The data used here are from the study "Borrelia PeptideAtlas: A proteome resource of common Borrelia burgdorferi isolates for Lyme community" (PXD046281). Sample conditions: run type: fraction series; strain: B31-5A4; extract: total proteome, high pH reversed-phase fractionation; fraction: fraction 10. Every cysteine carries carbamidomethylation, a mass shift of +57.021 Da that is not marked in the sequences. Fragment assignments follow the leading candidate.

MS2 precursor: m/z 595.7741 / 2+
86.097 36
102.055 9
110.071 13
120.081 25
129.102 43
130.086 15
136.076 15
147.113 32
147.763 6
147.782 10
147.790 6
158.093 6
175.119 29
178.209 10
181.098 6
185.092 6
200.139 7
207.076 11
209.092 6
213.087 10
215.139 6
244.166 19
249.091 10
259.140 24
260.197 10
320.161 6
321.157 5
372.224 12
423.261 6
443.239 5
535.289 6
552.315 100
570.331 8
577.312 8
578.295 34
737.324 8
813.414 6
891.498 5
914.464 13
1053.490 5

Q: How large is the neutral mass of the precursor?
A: 1189.534 Da [(m/z − 1.00728) × 2].

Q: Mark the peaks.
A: immonium L/I = 86.10, immonium E = 102.06, immonium F = 120.08, y1-H2O = 129.10, y1-NH3 = 130.09, immonium Y = 136.08, y1 = 147.11, b2-CH4SO = 213.09, a2 = 249.09, y2 = 260.20, y3 = 423.26, y4-H2O = 552.32, y4 = 570.33, y6 = 813.41, y7 = 914.46

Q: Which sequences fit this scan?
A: M[+15.9949]ETNEFYIK 99%

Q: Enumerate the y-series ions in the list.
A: y1, y2, y3, y4, y6 and y7.

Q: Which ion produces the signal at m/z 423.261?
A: It is y3 at m/z 423.261: the last 3 residues (YIK), charge 1+.